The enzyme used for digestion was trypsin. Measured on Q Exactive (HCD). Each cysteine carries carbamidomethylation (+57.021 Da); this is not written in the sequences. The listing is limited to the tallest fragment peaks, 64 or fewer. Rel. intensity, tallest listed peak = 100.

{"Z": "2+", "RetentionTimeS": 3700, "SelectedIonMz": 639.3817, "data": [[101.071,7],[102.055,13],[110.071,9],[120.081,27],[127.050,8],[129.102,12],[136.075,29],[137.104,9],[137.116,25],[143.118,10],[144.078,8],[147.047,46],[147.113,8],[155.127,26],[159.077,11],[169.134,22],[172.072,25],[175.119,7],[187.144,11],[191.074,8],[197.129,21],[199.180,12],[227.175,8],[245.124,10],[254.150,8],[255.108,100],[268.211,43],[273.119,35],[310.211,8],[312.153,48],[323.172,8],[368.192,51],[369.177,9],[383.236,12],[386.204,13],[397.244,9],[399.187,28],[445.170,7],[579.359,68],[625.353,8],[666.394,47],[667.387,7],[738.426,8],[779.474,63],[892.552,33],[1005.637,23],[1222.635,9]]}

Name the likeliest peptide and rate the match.
NGTLILSPVDIK(+8) (99%)

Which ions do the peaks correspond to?
m/z 137.116: y(1)-H2O+
m/z 144.078: a(2)+
m/z 155.127: y(1)+
m/z 159.077: int. GT
m/z 169.134: int. PV-CO
m/z 172.072: b(2)+
m/z 197.129: int. PV
m/z 199.180: int. LI-CO
m/z 227.175: int. LI
m/z 245.124: a(3)+
m/z 255.108: b(3)-H2O+
m/z 268.211: y(2)+
m/z 273.119: b(3)+
m/z 312.153: int. PVD
m/z 368.192: b(4)-H2O+
m/z 369.177: b(4)-NH3+
m/z 383.236: y(3)+
m/z 386.204: b(4)+
m/z 397.244: int. LSPV
m/z 399.187: int. SPVD
m/z 579.359: y(5)+
m/z 666.394: y(6)+
m/z 779.474: y(7)+
m/z 892.552: y(8)+
m/z 1005.637: y(9)+